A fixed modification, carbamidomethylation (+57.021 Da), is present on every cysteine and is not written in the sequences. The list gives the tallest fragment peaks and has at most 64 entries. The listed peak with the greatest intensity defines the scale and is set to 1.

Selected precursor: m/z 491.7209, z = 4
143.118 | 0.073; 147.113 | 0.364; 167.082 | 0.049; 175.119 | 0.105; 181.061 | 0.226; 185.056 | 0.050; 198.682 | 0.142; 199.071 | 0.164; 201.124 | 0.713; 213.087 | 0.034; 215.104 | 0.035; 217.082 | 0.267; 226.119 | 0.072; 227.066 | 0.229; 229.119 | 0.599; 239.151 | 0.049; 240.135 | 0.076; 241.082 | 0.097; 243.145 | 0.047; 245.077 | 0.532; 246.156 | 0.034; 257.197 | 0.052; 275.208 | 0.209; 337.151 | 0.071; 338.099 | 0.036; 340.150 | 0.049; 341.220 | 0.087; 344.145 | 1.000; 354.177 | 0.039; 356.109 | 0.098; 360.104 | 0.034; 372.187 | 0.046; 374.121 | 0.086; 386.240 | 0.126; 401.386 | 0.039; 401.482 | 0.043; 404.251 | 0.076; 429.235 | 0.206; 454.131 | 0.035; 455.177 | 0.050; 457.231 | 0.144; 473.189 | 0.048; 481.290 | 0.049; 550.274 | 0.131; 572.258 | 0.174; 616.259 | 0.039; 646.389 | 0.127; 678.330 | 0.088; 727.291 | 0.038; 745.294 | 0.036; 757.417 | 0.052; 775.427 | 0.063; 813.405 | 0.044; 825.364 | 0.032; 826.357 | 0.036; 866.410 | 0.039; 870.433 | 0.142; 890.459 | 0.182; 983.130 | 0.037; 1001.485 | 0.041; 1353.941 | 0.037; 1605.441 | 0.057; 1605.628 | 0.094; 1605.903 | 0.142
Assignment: VEDLDEDEEDENKEKK - 99%
Mass error: +0.2 ppm; Explained intensity: 68%; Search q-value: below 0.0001; Source protein: Putative heat shock protein (A0A3Q0KHG3); Location: 246-261; Organism: Schistosoma mansoni; Observed mass: 1962.854 Da
Annotated peaks:
143.118 | 0.073 "?"; 147.113 | 0.364 "y1"; 167.082 | 0.049 "?"; 175.119 | 0.105 "?"; 181.061 | 0.226 "?"; 185.056 | 0.050 "?"; 198.682 | 0.142 "?"; 199.071 | 0.164 "?"; 201.124 | 0.713 "a2"; 213.087 | 0.034 "?"; 215.104 | 0.035 "?"; 217.082 | 0.267 "internal ED-CO"; 226.119 | 0.072 "?"; 227.066 | 0.229 "internal ED-H2O"; 229.119 | 0.599 "b2"; 239.151 | 0.049 "?"; 240.135 | 0.076 "?"; 241.082 | 0.097 "?"; 243.145 | 0.047 "internal NK"; 245.077 | 0.532 "internal ED"; 246.156 | 0.034 "?"; 257.197 | 0.052 "y2-H2O"; 275.208 | 0.209 "y2"; 337.151 | 0.071 "?"; 338.099 | 0.036 "?"; 340.150 | 0.049 "?"; 341.220 | 0.087 "?"; 344.145 | 1.000 "b3"; 354.177 | 0.039 "internal ENK-H2O"; 356.109 | 0.098 "internal EDE-H2O"; 360.104 | 0.034 "internal DED"; 372.187 | 0.046 "internal ENK"; 374.121 | 0.086 "internal EDE"; 386.240 | 0.126 "y3-H2O"; 401.386 | 0.039 "?"; 401.482 | 0.043 "?"; 404.251 | 0.076 "y3"; 429.235 | 0.206 "a4"; 454.131 | 0.035 "?"; 455.177 | 0.050 "?"; 457.231 | 0.144 "b4"; 473.189 | 0.048 "internal EDLD"; 481.290 | 0.049 "?"; 550.274 | 0.131 "?"; 572.258 | 0.174 "b5"; 616.259 | 0.039 "?"; 646.389 | 0.127 "y5"; 678.330 | 0.088 "?"; 727.291 | 0.038 "?"; 745.294 | 0.036 "?"; 757.417 | 0.052 "y6-H2O"; 775.427 | 0.063 "y6"; 813.405 | 0.044 "?"; 825.364 | 0.032 "?"; 826.357 | 0.036 "?"; 866.410 | 0.039 "?"; 870.433 | 0.142 "?"; 890.459 | 0.182 "y7"; 983.130 | 0.037 "?"; 1001.485 | 0.041 "y8-H2O"; 1353.941 | 0.037 "?"; 1605.441 | 0.057 "?"; 1605.628 | 0.094 "?"; 1605.903 | 0.142 "?"

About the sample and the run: The biological source of the sample is Schistosoma mansoni. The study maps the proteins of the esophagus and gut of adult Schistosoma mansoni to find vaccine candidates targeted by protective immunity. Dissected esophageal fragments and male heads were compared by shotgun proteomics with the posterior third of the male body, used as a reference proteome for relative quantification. Sample conditions: material: esophageal fragment; time: adult, 45 days after mouse infection. The digesting enzyme was trypsin.